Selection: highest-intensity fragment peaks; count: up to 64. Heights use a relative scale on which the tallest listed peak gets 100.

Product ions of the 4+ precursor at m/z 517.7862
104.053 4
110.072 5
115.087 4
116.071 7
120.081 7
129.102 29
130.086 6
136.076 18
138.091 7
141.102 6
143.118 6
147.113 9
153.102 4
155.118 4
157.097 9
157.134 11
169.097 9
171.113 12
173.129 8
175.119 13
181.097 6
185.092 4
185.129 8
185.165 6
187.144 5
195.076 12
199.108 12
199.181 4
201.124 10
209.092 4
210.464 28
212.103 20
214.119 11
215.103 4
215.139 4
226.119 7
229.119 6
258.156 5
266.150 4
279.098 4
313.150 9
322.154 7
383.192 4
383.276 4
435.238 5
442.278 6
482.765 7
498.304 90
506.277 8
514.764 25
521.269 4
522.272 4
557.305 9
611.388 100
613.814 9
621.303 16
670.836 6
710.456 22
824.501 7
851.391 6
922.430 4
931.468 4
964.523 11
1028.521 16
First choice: RLIDIVNPTPQTVDALM[Oxidation]R
Probability correct: 99%
PTMs: oxidation on M17 | Cleavages seen: 10 of 17
What each peak is:
104.053 4 imm M
110.072 5 unassigned
115.087 4 unassigned
116.071 7 unassigned
120.081 7 unassigned
129.102 29 unassigned
130.086 6 unassigned
136.076 18 unassigned
138.091 7 unassigned
141.102 6 unassigned
143.118 6 unassigned
147.113 9 unassigned
153.102 4 unassigned
155.118 4 unassigned
157.097 9 unassigned
157.134 11 internal-AL-CO
169.097 9 unassigned
171.113 12 internal-PT-CO
173.129 8 internal-TV-CO
175.119 13 y1+
181.097 6 internal-PT-H2O
185.092 4 unassigned
185.129 8 internal-AL
185.165 6 unassigned
187.144 5 unassigned
195.076 12 unassigned
199.108 12 internal-PT
199.181 4 unassigned
201.124 10 internal-TV
209.092 4 unassigned
210.464 28 unassigned
212.103 20 internal-NP
214.119 11 internal-VN
215.103 4 internal-VD
215.139 4 unassigned
226.119 7 internal-PQ
229.119 6 internal-ID
258.156 5 y2-CH4SO+
266.150 4 unassigned
279.098 4 unassigned
313.150 9 internal-NPT
322.154 7 y2+
383.192 4 unassigned
383.276 4 b3+
435.238 5 y3+
442.278 6 y4-CH4SO+
482.765 7 unassigned
498.304 90 b4+
506.277 8 y4+
514.764 25 y9-H2O++
521.269 4 unassigned
522.272 4 unassigned
557.305 9 y5-CH4SO+
611.388 100 b5+
613.814 9 y11-H2O++
621.303 16 y5+
670.836 6 y12-H2O++
710.456 22 b6+
824.501 7 b7+
851.391 6 unassigned
922.430 4 unassigned
931.468 4 y8-H2O+
964.523 11 unassigned
1028.521 16 y9-H2O+

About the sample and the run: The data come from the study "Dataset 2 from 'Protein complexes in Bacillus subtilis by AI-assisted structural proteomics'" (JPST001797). The sample is from Bacillus subtilis subsp. subtilis str. 168. Experimental condition: strain: 168; material: cell debris (insoluble fraction); treatment: in-cell crosslinking with DSSO; fraction: SCX 6, SEC 8. The proteins underwent trypsin digestion. The spectra were recorded on Q Exactive HF.